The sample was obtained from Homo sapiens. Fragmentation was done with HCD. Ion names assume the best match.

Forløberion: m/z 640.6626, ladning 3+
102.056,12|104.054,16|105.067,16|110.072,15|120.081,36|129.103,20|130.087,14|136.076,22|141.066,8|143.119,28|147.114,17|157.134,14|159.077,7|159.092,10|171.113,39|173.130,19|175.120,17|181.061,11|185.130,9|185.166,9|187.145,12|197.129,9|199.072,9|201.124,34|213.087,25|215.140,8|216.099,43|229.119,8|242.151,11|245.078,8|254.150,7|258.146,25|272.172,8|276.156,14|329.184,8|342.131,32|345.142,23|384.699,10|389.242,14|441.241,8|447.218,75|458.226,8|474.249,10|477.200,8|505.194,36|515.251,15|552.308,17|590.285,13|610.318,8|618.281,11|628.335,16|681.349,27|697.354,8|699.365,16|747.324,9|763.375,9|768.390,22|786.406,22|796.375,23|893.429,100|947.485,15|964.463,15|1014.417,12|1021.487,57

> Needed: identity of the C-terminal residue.
Lysine [K].

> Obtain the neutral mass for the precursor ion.
1918.966 Da, found by subtracting 1.00728 from the m/z and multiplying the difference by 3.

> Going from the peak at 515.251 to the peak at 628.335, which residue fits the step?
They sit 113.084 apart, and that matches leucine or isoleucine (L/I) (residue mass 113.084).

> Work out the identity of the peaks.
imm. E at 102.06; y1-H2O at 129.10; y1-NH3 at 130.09; imm. Y at 136.08; internal AS-H2O at 141.07; internal IG-CO at 143.12; y1 at 147.11; internal LA-CO at 157.13; internal AS at 159.08; internal IG at 171.11; internal SL-CO at 173.13; internal LA at 185.13; b2-NH3 at 199.07; internal SL at 201.12; internal PD at 213.09; b2 at 216.10; internal GLA at 242.15; internal DE at 245.08; y2-H2O at 258.15; y2 at 276.16; internal GLAS at 329.18; internal PDE at 342.13; b3 at 345.14; y3 at 389.24; y7++ at 447.22; b4 at 458.23; internal PDEY at 505.19; b5 at 515.25; y4 at 552.31; b6-H2O at 610.32; internal PDEYI at 618.28; b6 at 628.34; y5 at 681.35; b7 at 699.37; internal PDEYIE at 747.32; b8-H2O at 768.39; b8 at 786.41; y6 at 796.38; y7 at 893.43; y8 at 964.46; y9 at 1021.49

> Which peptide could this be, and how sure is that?
SQEIGLASLGAPDEYIEK
P(correct): 99%